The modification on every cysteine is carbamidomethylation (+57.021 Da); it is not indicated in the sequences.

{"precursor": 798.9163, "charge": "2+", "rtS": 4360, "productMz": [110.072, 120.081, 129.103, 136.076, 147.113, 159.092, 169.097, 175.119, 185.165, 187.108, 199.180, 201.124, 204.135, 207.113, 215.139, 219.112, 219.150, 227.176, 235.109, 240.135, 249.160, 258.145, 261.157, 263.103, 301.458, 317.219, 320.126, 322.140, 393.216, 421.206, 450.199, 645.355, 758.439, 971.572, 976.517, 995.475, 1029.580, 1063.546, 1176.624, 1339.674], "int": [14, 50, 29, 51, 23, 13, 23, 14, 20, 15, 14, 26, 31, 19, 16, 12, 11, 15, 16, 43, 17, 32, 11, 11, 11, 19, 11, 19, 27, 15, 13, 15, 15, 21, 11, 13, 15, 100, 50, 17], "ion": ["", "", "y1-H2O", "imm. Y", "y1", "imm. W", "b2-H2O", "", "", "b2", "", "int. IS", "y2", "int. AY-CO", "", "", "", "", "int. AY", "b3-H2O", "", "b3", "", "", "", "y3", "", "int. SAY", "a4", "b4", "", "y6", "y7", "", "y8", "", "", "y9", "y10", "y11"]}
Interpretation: VSAYISW[Dioxidation]INDVIGK, probability 90%
Mods: dioxidation on W7
Elemental formula: C73H113N17O23
Monoisotopic mass: 1595.8195 Da
Mass error: -0.9 ppm
Intensity explained: 68%
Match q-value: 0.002
Organism: Danio rerio
Precursor neutral mass: 1595.818 Da
Residues the ladder does not order: V1-S2, N9-V11

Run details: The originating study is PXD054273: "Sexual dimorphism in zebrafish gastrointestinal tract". Origin (species): Danio rerio. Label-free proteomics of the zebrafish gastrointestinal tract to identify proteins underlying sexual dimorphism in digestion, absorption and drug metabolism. The sample: material: gastrointestinal tract. Proteins were cut into peptides with trypsin. Tandem mass spectra were obtained on Q Exactive HF by means of HCD fragmentation.